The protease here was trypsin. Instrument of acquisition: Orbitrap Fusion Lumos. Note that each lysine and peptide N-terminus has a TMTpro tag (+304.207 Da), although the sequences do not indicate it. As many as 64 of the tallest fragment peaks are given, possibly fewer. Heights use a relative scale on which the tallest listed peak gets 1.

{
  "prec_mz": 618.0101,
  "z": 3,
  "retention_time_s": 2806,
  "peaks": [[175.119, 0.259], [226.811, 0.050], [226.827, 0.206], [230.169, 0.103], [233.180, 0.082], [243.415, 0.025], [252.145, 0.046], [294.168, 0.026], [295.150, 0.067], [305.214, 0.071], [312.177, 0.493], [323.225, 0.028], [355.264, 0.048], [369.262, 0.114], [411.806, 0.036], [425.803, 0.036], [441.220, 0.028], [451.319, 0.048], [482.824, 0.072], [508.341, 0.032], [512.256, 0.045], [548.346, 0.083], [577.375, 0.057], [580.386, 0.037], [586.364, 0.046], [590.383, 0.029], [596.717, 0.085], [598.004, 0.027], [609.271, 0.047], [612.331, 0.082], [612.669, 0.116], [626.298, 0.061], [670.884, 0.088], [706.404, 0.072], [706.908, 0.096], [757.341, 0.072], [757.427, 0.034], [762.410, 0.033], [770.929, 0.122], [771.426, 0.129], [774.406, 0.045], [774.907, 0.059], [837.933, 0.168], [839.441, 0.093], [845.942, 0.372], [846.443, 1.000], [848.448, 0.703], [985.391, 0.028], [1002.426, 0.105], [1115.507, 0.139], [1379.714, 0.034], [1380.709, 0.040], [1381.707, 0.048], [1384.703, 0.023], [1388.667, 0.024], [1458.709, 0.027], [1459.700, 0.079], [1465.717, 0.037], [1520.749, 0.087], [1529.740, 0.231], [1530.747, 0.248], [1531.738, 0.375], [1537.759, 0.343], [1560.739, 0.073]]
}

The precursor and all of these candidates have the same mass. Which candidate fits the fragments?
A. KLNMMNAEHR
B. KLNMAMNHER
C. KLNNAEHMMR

A, namely KLNMMNAEHR.

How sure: very high, 99%
Labelled peaks: 312.18 (y2) | 175.12 (y1) | 1115.51 (y9) | 771.43 (b8++ isotope) | 770.93 (b8++) | 612.67 (parent-NH3+++ isotope) | 369.26 (b1++) | 1002.43 (y8) | 706.91 (b7++ isotope) | 670.88 (b6++) | 548.35 (b4++) | 612.33 (parent-NH3+++) | 706.40 (b7++) | 757.34 (y6) | 482.82 (b3++) | 305.21 (cleaved tag) | 295.15 (y2-NH3) | 626.30 (y5) | 609.27 (y5-NH3) | 512.26 (y4) | 425.80 (b2++) | 762.41 (b8-NH3++) | 441.22 (y3) | 985.39 (y8-NH3) | 294.17 (y2-H2O)